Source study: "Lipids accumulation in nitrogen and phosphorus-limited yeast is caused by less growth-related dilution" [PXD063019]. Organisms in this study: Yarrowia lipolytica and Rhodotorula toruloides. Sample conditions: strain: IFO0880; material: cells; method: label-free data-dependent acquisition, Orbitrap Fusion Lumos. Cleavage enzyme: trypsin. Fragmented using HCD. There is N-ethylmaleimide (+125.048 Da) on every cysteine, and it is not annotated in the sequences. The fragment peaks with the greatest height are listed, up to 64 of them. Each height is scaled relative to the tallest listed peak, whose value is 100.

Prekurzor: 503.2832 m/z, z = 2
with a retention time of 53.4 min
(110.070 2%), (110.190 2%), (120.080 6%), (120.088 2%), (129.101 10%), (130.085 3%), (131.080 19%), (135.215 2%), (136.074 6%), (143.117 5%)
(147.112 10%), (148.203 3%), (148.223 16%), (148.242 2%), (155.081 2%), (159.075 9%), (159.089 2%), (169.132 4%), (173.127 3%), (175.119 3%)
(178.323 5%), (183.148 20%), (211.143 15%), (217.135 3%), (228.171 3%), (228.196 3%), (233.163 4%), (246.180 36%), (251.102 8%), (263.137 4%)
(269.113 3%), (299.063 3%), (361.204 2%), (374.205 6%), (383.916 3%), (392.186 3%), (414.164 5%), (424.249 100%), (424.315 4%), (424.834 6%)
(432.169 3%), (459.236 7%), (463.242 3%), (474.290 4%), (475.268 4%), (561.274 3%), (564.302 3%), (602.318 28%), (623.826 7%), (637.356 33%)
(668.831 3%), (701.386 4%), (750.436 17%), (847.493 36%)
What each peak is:
147.112 → y(1) +K
246.180 → y(2) +V
361.204 → y(3) +D
474.290 → y(4) +I
637.356 → y(5) +Y
750.436 → y(6) +L
847.493 → y(7) +P
424.249 → y(7)++
159.075 → b(2) +SA
129.101 → y(1)-H2O
130.085 → y(1)-NH3
228.171 → y(2)-H2O
131.080 → a(2)
183.148 → internal PL-CO
211.143 → internal PL
374.205 → internal PLY
602.318 → internal PLYID
701.386 → internal PLYIDV
136.074 → immonium Y
Rank 1: SAPLYIDVK
Posterior probability: 99%
PTMs: none; Calculated mass: 1004.5542 Da; Precursor error: -2.4 ppm; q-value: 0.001; Termini: one end was not made by the enzyme